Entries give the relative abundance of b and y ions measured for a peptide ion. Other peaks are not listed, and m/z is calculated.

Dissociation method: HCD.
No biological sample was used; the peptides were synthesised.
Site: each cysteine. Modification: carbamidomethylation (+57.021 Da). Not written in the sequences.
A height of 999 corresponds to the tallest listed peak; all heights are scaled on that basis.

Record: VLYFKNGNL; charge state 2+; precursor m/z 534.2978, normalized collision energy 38
132.102 (360) = y1
213.160 (999) = b2
376.223 (110) = b3
417.209 (90) = y4
545.304 (799) = y5
692.373 (719) = y6
765.429 (70) = b6
855.436 (460) = y7

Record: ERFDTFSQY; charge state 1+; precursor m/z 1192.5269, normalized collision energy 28
286.151 (110) = b2
310.140 (30) = y2
397.172 (50) = y3
433.219 (60) = b3
544.240 (30) = y4
548.246 (999) = b4
645.288 (30) = y5
649.294 (130) = b5
796.362 (80) = b6
883.394 (100) = b7
907.383 (30) = y7
1011.453 (410) = b8
1063.484 (619) = y8

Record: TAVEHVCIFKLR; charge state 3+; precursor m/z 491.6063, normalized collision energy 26
173.092 (290) = b2
175.119 (30) = y1
272.160 (30) = b3
288.203 (30) = y2
416.298 (50) = y3
418.744 (30) = y6^2+
468.278 (50) = y7^2+
536.808 (340) = y8^2+
563.366 (80) = y4
601.329 (360) = y9^2+
650.863 (999) = y10^2+
676.450 (30) = y5
686.382 (280) = y11^2+
797.361 (20) = b7
836.481 (140) = y6
935.549 (70) = y7

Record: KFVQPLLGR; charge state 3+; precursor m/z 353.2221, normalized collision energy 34
175.119 (340) = y1
232.140 (270) = y2
252.152 (40) = b4^2+
276.171 (60) = b2
278.184 (50) = y5^2+
345.224 (999) = y3
375.239 (210) = b3
442.274 (30) = b8^2+
458.309 (210) = y4
503.298 (170) = b4
555.361 (200) = y5
600.350 (30) = b5

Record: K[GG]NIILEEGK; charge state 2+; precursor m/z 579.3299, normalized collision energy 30
147.113 (200) = y1
204.134 (649) = y2
333.177 (450) = y3
357.188 (250) = b2
413.245 (80) = b6^2+
462.219 (529) = y4
470.272 (490) = b3
575.304 (979) = y5
583.356 (290) = b4
688.388 (999) = y6
696.440 (130) = b5
801.472 (889) = y7
825.483 (150) = b6
915.515 (579) = y8
954.525 (160) = b7

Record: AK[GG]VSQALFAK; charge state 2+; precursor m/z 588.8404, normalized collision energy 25
147.113 (90) = y1
218.150 (150) = y2
314.182 (300) = b2
365.218 (170) = y3
406.735 (10) = b7^2+
413.251 (250) = b3
478.302 (50) = y4
480.269 (10) = b8^2+
500.283 (30) = b4
549.340 (80) = y5
553.322 (170) = y9^2+
628.341 (40) = b5
677.398 (70) = y6
699.378 (50) = b6
764.430 (619) = y7
812.462 (120) = b7
863.499 (999) = y8
959.531 (100) = b8
1030.568 (80) = b9

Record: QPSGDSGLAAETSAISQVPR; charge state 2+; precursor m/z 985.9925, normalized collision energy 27
175.119 (29) = y1
226.119 (29) = b2
272.172 (705) = y2
313.151 (29) = b3
371.240 (206) = y3
485.199 (59) = b5
499.299 (147) = y4
586.331 (617) = y5
742.337 (118) = b8
770.452 (176) = y7
813.374 (59) = b9
857.484 (323) = y8
884.411 (59) = b10
921.963 (206) = y19^2+
958.532 (529) = y9
1013.453 (59) = b11
1087.574 (646) = y10
1158.611 (881) = y11
1229.648 (999) = y12
1342.733 (147) = y13
1399.754 (264) = y14
1486.786 (206) = y15
1601.813 (59) = y16
1658.834 (59) = y17
1745.866 (118) = y18

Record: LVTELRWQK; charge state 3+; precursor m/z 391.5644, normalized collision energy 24
147.113 (40) = y1
213.160 (70) = b2
365.722 (60) = y5^2+
430.243 (40) = y6^2+
480.767 (999) = y7^2+
530.301 (380) = y8^2+
617.352 (20) = y4
730.436 (70) = y5
859.478 (40) = y6
960.526 (20) = y7

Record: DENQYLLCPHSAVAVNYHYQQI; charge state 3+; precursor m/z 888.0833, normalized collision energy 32
132.102 (90) = y1
245.077 (999) = b2
260.160 (240) = y2
359.120 (519) = b3
388.219 (100) = y3
487.178 (460) = b4
551.282 (120) = y4
650.242 (320) = b5
688.341 (360) = y5
763.326 (80) = b6
764.348 (80) = b13^2+
765.378 (360) = y13^2+
813.905 (480) = y14^2+
851.405 (100) = y6
876.410 (100) = b7
893.920 (180) = y15^2+
950.462 (170) = y16^2+
965.448 (180) = y7
1007.004 (160) = y17^2+
1064.516 (130) = y8
1088.536 (120) = y18^2+
1135.553 (190) = y9
1152.565 (40) = y19^2+
1234.621 (80) = y10
1305.659 (70) = y11
1392.691 (90) = y12

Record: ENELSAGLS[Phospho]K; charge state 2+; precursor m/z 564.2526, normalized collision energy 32
147.113 (150) = y1
244.093 (440) = b2
314.111 (150) = y2
373.135 (330) = b3
484.217 (240) = y4
555.254 (430) = y5
642.286 (999) = y6
755.370 (330) = y7
884.412 (100) = y8

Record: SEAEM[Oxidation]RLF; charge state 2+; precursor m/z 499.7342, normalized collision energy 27
166.086 (659) = y1
217.082 (739) = b2
288.119 (110) = b3
360.653 (90) = b6^2+
391.697 (220) = y6^2+
435.271 (130) = y3
582.307 (320) = y4
711.349 (529) = y5
782.387 (999) = y6
833.382 (100) = b7

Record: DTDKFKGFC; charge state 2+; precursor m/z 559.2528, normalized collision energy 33
179.048 (999) = y1
217.082 (130) = b2
326.117 (130) = y2
332.109 (20) = b3
383.138 (70) = y3
393.702 (90) = y6^2+
451.215 (170) = y7^2+
460.204 (30) = b4
470.232 (60) = b8^2+
501.739 (290) = y8^2+
511.233 (230) = y4
607.272 (110) = b5
658.302 (420) = y5
735.367 (50) = b6
786.397 (220) = y6
792.389 (60) = b7
901.424 (260) = y7
939.457 (140) = b8

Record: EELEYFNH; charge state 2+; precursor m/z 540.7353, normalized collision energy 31
156.077 (809) = y1
259.092 (539) = b2
270.120 (769) = y2
372.177 (90) = b3
411.693 (30) = y6^2+
417.188 (559) = y3
580.251 (999) = y4
709.294 (500) = y5
822.378 (410) = y6

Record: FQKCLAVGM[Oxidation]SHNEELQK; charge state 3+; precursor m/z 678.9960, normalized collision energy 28
147.113 (333) = y1
276.134 (749) = b2
564.260 (166) = b4
594.769 (250) = y10^2+
644.304 (166) = y11^2+
736.364 (250) = y13^2+
759.845 (166) = b13^2+
760.384 (166) = y6
816.379 (666) = y14^2+
824.366 (166) = b14^2+
880.427 (999) = y15^2+
984.474 (166) = y8
1188.531 (166) = y10